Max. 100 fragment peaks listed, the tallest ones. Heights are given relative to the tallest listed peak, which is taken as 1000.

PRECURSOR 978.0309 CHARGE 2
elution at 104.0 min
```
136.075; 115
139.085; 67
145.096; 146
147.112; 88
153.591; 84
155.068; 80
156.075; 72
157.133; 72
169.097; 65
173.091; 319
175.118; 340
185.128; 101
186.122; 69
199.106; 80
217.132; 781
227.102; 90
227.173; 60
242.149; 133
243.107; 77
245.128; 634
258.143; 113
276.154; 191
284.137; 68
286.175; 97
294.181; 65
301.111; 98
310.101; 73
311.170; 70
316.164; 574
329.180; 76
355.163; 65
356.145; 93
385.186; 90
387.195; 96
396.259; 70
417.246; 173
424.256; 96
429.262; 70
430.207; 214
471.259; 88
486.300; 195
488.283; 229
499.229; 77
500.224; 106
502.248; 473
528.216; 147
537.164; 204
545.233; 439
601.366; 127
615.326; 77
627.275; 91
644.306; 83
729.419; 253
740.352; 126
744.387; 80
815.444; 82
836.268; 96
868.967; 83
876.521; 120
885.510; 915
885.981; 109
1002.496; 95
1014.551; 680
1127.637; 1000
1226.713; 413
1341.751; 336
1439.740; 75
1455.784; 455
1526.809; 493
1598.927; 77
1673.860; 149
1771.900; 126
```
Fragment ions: 175.118 = y1+, 417.246 = y3+, 488.283 = y4+, 601.366 = y5+, 729.419 = y6+, 885.510 = y8+, 1014.551 = y9+, 1127.637 = y10+, 1226.713 = y11+, 1341.751 = y12+, 1455.784 = y13+, 1526.809 = y14+, 1673.860 = y15+, 885.981 = y16++, 185.128 = b2+, 471.259 = y4-NH3+, 157.133 = a2+, 169.097 = int AP, 217.132 = int PF-CO, 242.149 = int QL, 245.128 = int PF, 301.111 = int AND, 316.164 = int APF, 430.207 = int PFAN, 545.233 = int PFAND
Sequence: LAPFANDVLEGVQLALER
Estimated confidence: 0.99
Close rivals: nothing close
Mods: none
Chemical formula: C88H143N23O27
Precursor error: -2.6 ppm
Protein match: Putative Extracellular ligand-binding receptor (NITMOv2_3703, A0A0K2GGK7)
Taxon: Nitrospira moscoviensis
Order not shown by the fragments: L1-A2, G11-V12, L16-E17

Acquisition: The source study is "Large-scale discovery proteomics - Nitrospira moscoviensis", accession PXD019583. The specimen is from Nitrospira moscoviensis. The sample: run type: fraction series; strain: M-1; genome: NZ_CP011801.1; material: cells; medium: NOB mineral salts medium with nitrite; setting: membrane bioreactor, steady state; extract: soluble protein fraction, high pH reversed-phase fractionated; fraction: high pH fraction 7. Enzyme used for proteolysis: trypsin. The mass spectrometer was Q Exactive.